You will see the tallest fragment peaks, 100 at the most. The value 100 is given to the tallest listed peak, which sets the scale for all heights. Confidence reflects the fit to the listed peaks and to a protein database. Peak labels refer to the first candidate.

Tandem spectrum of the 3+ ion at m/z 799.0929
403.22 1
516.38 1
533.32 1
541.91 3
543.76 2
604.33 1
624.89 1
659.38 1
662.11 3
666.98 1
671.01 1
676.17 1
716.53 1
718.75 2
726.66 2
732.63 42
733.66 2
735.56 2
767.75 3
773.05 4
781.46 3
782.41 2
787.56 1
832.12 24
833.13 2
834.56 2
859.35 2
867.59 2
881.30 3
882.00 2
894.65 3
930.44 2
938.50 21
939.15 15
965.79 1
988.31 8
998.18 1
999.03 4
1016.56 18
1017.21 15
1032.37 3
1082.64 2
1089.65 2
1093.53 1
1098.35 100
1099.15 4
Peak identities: 662.11 y11++ | 718.75 y12++ +L | 832.12 y15++ +AGV | 938.50 y17++ +NV | 988.31 y18++ +V | 1016.56 y19++ +G | 1098.35 y20++ +Y | 732.63 y20+++
Proposed peptide: TVYGVNVAGVLWGIQAAHEQFK(+8.01) [0.90]
PTMs: a heavy SILAC label on K22
Precursor error: -0.3 ppm
Matched intensity: 68%
Bond coverage: 7 of 21
Protein: Diacetyl reductase [(S)-acetoin forming] (butA, P66775)
Position in protein: 107-128
Protein's organism: Staphylococcus aureus
Precursor neutral mass: 2394.257 Da
Order not shown by the fragments: T1-V2, N6-V7, A8-V10, W12-K22

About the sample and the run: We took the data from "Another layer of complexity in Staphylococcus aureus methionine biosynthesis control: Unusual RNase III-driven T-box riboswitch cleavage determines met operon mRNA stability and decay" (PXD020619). Sampled organism(s): Staphylococcus aureus subsp. aureus str. Newman. Digest: trypsin. The fragment scans are low resolution (about ±0.5 m/z).